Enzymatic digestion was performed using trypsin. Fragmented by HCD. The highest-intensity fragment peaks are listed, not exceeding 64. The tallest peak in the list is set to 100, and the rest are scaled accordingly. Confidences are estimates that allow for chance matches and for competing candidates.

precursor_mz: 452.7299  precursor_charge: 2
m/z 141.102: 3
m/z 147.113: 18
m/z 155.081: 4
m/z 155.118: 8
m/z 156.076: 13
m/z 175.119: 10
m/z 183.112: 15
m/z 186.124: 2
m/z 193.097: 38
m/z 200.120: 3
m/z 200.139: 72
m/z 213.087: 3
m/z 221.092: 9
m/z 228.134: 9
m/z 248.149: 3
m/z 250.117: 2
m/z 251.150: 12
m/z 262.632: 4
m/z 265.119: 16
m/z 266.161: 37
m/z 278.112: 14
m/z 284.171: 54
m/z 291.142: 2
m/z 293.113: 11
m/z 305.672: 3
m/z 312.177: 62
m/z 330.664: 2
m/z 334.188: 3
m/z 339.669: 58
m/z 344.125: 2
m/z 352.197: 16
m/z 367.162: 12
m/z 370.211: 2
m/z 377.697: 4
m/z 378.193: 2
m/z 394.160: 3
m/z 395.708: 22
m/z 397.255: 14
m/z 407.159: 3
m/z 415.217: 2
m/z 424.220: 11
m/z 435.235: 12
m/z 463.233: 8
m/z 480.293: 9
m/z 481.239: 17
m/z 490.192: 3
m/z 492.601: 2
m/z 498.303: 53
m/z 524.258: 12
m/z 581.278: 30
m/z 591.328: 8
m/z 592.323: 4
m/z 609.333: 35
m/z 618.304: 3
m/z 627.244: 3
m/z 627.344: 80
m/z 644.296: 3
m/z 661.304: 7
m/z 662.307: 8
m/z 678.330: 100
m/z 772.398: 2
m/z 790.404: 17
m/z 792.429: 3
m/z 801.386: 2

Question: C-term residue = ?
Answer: Lysine (K).

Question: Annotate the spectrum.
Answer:
ion	m/z
y1+ +K	147.113
y2+ +H	284.171
y3+ +L	397.255
y4+ +T	498.303
y5+ +E	627.344
y6+ +Y	790.404
y6++	395.708
y7++ +G	424.220
b3+ +GGY	278.112
b4+ +E	407.159
y2-H2O+	266.161
y4-H2O+	480.293
y5-H2O+	609.333
y6-H2O+	772.398
y7-H2O++	415.217
b5-H2O+	490.192
a3+	250.117
int. TLH-H2O	334.188
int. TLH	352.197
int. YET	394.160
int. ETLH	481.239

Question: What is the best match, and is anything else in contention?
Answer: GGYETLHK (prob. 99%)

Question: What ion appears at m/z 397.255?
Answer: The ion observed at m/z 397.255 is y3+. It represents the last 3 residues (LHK), charge 1+.